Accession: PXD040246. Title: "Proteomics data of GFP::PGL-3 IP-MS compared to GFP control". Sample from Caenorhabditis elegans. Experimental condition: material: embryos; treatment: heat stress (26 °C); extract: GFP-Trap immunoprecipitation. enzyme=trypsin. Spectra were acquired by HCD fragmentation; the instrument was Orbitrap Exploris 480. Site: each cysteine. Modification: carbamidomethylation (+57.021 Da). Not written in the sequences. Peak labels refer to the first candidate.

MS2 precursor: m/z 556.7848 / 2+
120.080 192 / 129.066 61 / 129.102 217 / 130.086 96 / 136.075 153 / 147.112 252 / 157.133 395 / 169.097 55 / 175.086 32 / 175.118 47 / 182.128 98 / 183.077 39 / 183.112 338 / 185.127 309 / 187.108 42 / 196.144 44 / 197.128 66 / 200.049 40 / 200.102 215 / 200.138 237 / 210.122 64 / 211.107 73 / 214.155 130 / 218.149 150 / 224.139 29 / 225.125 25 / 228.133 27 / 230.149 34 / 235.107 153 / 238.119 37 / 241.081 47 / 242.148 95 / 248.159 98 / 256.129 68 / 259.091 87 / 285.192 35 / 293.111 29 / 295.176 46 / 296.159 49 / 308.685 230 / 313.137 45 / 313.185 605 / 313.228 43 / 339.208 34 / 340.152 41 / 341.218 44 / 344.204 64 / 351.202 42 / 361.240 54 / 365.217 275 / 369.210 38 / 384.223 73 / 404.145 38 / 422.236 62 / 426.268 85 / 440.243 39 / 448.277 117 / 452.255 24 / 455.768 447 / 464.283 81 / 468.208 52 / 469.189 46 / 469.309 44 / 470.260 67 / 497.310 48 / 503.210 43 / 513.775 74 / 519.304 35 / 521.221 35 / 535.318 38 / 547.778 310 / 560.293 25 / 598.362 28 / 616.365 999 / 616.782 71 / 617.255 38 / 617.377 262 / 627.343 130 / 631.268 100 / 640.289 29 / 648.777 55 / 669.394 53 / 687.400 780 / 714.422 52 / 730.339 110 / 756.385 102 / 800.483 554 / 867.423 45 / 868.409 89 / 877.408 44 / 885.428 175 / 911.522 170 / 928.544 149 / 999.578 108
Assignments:
parent-18(2+): 547.778
y3: 365.217
y1: 147.112
a2: 200.138
y1-18: 129.102
imm. F: 120.080
y7: 885.428
imm. Y: 136.075
y2: 218.149
y5: 627.343
b6-18: 730.339
y6: 756.385
b5-18: 631.268
y1-17: 130.086
y7-17: 868.409
y4: 464.283
b2-17: 211.107
b2-18: 210.122
b4-18: 468.208
b4-17: 469.189
y7-18: 867.423
b7-18: 877.408
b3-17: 340.152
int. VEEY: 521.221
b2: 228.133
Best hit: QVEEYVFAK
Conf.: very high
Runners-up: none found
PTMs: none
Precursor mass error: +0.1 ppm
Intensity explained: 27%
Cleavages seen: 7 of 8
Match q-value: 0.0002
Source protein: Mediator of RNA polymerase II transcription subunit 15 (mdt-15, Q21955)
Precursor neutral mass: 1111.555 Da
Order not fixed by the main ion series: Q1-V2